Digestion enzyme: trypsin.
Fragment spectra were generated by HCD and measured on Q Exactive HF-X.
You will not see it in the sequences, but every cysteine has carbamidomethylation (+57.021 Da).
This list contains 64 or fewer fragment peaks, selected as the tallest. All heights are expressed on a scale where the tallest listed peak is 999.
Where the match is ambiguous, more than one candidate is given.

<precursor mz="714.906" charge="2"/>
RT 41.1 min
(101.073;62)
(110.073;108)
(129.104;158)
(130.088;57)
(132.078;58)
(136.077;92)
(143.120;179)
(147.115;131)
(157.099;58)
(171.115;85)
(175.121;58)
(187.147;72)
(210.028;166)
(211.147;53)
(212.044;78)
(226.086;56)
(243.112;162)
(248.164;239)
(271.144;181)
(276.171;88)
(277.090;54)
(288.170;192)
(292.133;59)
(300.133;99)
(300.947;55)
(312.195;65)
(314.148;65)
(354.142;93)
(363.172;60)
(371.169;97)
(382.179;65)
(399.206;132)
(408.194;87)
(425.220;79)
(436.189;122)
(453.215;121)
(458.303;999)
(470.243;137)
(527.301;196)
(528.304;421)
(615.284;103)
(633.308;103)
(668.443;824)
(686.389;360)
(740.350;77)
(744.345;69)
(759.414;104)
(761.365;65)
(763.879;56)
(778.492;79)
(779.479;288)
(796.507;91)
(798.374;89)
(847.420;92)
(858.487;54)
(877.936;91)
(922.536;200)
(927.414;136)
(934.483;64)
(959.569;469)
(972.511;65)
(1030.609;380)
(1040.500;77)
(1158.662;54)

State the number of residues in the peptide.
Residue count: 13.

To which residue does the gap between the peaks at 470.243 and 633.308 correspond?
The difference is 163.065, which corresponds to tyrosine (Y), residue mass 163.063.

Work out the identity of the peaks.
y1 147.115
y2 248.164
y4 458.303
y6 668.443
y7 796.507
y8 959.569
y9 1030.609
y10 1158.662
b2 157.099
b3 271.144
b4 399.206
b5 470.243
b6 633.308
b7 761.365
y1-NH3 130.088
y7-H2O 778.492
y7-NH3 779.479
b4-NH3 382.179
b5-NH3 453.215
b7-NH3 744.345
a2 129.104
internal-PL 211.147
internal-NQ 243.112
internal-YQ 292.133
internal-GNQ 300.133
internal-PIT 312.195
internal-NQA 314.148
internal-QAY 363.172
internal-GNQA 371.169
immonium Q 101.073
immonium Y 136.077

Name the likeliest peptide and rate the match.
VGNQAYQPLPITK - 99%